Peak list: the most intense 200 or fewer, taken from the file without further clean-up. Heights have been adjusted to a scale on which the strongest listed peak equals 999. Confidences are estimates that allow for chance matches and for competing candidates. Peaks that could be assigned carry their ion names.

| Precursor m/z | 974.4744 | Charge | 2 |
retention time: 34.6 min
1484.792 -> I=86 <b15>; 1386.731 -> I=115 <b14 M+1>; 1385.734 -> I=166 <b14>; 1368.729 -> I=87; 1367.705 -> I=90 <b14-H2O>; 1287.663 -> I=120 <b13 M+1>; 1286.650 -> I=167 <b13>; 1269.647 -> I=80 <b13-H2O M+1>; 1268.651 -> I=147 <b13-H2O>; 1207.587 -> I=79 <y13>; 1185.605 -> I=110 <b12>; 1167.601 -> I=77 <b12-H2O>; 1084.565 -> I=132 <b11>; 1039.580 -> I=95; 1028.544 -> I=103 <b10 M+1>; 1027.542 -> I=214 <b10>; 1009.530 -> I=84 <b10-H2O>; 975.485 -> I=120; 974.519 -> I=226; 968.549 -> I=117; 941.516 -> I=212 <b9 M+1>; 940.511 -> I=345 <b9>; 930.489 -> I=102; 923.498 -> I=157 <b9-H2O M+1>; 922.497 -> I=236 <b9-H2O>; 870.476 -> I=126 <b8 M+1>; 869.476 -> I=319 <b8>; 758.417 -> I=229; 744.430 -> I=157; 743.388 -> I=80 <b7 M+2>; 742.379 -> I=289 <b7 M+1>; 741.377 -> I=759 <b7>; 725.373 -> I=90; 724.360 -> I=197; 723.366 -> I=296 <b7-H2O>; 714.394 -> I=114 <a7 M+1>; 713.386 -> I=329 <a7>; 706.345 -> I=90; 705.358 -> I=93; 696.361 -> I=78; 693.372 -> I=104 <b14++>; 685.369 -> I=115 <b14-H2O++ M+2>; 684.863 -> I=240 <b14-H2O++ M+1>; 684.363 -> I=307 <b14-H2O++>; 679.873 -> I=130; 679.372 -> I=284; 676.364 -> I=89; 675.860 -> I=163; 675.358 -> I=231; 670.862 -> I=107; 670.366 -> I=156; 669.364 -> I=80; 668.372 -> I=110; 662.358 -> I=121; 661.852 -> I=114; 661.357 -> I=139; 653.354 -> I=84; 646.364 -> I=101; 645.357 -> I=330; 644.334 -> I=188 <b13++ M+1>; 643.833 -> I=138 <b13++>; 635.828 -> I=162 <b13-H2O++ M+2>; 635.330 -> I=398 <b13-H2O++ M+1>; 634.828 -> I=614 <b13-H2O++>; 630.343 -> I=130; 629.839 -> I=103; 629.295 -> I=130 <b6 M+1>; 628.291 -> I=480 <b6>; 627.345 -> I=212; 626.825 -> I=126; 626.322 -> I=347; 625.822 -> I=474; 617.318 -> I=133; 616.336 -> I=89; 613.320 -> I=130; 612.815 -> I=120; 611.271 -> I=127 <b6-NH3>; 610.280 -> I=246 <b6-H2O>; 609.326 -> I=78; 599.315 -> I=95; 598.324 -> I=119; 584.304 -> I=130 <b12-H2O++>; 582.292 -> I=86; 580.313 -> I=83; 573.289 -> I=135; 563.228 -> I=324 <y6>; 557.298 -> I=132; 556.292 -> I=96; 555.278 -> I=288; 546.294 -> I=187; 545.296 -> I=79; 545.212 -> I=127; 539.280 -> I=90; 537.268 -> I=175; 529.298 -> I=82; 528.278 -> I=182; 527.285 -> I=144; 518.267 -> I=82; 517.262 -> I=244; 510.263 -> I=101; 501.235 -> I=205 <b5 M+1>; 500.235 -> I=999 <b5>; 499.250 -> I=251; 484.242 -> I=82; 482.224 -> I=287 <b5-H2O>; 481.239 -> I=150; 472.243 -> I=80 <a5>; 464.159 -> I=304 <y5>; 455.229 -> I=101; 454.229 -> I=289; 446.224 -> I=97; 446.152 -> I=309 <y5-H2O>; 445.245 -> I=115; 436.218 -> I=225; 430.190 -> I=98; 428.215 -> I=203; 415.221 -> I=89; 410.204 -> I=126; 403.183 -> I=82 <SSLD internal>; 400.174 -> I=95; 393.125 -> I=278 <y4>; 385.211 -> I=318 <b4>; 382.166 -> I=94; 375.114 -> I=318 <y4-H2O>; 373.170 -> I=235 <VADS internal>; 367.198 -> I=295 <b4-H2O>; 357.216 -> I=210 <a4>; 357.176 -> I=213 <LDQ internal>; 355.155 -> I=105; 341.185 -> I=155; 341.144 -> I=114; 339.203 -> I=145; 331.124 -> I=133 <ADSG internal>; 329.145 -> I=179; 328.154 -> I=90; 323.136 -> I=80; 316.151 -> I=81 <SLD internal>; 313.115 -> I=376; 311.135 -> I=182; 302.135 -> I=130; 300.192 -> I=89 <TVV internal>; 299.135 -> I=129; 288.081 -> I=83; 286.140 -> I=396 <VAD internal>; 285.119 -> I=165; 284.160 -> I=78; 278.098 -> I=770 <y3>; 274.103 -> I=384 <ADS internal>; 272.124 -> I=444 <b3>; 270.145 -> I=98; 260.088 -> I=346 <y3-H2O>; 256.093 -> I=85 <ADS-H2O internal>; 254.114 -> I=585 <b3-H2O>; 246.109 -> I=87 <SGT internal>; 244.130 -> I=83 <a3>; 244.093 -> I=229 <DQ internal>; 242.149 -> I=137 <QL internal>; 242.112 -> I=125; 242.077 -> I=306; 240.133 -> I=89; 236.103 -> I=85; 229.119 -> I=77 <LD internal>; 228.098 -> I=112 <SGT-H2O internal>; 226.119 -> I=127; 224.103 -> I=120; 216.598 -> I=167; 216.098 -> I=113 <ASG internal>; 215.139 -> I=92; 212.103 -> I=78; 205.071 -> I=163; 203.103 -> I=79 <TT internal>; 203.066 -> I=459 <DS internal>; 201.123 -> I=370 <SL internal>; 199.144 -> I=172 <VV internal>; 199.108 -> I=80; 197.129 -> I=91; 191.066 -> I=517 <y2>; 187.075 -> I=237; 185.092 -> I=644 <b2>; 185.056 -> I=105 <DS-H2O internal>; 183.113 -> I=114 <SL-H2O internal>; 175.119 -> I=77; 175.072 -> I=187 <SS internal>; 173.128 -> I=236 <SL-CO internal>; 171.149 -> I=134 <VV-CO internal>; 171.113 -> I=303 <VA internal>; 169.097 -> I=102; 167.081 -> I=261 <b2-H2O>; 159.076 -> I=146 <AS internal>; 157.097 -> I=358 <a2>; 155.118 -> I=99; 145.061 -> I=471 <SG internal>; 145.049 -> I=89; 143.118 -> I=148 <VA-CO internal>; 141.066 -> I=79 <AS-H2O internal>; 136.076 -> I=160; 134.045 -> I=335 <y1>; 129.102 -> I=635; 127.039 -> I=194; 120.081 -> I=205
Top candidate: PSSLDQLKASGTTVVADSGD - 99%
Modified residues: none | Molecular formula: C80H134N22O34 | Theoretical neutral mass: 1946.9433 Da | Mass error: -4.6 ppm | From protein: Transaldolase (AA0117_g5183, A0A177DIQ1) | Location: 2-21 | Precursor neutral mass: 1946.934 Da

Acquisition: Digestion: trypsin. The instrument was Q Exactive.